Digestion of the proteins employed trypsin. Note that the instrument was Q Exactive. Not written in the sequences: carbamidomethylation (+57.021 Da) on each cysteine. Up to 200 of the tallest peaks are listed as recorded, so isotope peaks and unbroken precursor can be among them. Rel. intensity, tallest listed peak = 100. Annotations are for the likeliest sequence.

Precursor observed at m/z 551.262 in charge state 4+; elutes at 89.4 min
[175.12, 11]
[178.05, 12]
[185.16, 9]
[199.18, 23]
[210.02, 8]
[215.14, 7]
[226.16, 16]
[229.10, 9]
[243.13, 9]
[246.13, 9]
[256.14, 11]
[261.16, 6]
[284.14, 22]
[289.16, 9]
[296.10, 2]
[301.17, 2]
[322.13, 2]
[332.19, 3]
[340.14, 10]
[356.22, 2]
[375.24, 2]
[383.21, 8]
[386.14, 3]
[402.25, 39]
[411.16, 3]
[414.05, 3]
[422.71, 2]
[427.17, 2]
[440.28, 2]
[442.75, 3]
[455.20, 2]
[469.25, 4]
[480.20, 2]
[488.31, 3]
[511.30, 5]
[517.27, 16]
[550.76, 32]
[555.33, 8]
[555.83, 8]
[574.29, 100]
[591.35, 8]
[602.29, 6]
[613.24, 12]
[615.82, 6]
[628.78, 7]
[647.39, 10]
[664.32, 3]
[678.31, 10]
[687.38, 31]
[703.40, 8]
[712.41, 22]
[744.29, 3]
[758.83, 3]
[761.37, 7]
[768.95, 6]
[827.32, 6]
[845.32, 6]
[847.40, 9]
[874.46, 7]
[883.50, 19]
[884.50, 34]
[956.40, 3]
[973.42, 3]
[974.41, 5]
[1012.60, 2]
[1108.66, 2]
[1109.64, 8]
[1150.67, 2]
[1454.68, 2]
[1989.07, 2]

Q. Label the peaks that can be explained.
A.
175.12: y1+
226.16: internal KP
256.14: internal PW-CO
284.14: internal PW
289.16: y2+
322.13: b3-H2O+
340.14: b3+
383.21: internal PWV
402.25: y3+
411.16: internal HSAD
427.17: b4+
480.20: b5-H2O+
511.30: internal KPWV
517.27: y4+
574.29: y5+
613.24: b6+
628.78: b11++
678.31: b12++
687.38: y6+
744.29: b7+
827.32: b8-H2O+
845.32: b8+
847.40: y7+
956.40: b9-NH3+
973.42: b9+

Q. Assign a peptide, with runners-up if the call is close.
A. MAHSADMTKPWVCIGDINR (0.99)

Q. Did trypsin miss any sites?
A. Missed sites: 0.

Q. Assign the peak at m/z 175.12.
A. m/z 175.12: y1+, the last residue (R), charge 1+.

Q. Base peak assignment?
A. m/z 574.29, ion y5+, the last 5 residues (GDINR), charge 1+.